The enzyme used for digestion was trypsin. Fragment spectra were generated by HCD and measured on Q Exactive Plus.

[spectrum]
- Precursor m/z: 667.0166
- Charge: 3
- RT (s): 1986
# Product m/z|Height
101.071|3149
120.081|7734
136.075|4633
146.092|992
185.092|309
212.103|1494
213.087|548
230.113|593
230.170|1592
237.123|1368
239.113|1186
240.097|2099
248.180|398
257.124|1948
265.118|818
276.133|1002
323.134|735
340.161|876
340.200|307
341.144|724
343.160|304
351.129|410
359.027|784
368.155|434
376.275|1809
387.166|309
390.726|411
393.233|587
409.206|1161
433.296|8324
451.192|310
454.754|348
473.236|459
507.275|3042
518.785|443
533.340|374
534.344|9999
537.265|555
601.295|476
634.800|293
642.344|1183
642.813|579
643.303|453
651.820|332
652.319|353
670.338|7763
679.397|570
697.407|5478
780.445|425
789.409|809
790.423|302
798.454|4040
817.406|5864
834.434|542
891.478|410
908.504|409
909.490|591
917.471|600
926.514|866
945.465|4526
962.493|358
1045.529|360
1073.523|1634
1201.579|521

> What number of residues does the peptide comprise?
Residues: 12.

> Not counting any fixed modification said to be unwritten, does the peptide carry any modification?
Affirmative: a TMT 6/10/11-plex tag on the N-terminus and a TMT 6/10/11-plex tag on K12.

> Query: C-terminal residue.
K, that is, lysine.

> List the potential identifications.
(tmt)-YNYFQQQTYTGK(tmt), confident

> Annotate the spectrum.
  101.071 Q immonium
  120.081 F immonium
  136.075 Y immonium
  212.103 int(QT-H2O)
  230.113 int(QT)
  230.170 whole tag
  237.123 int(TY-CO)
  257.124 int(QQ)
  265.118 int(TY)
  276.133 int(FQ)
  340.200 y4-H2O²⁺
  376.275 y1
  390.726 y5-H2O²⁺
  393.233 b1
  433.296 y2
  454.754 y6-H2O²⁺
  507.275 b2
  518.785 y7-H2O²⁺
  534.344 y3
  642.344 a3
  670.338 b3
  679.397 y4-H2O
  697.407 y4
  780.445 y5-H2O
  789.409 a4
  798.454 y5
  817.406 b4
  908.504 y6-H2O
  909.490 y6-NH3
  917.471 a5
  926.514 y6
  945.465 b5
  1045.529 a6
  1073.523 b6
  1201.579 b7

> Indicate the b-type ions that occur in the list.
b1, b2, b3, b4, b5, b6 and b7.

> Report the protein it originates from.
2Fe-2S iron-sulfur cluster binding domain-containing protein (E8L03_11880, A0ABX6NH41), residues 448 to 459 (not unique: other genes encoding it, 1).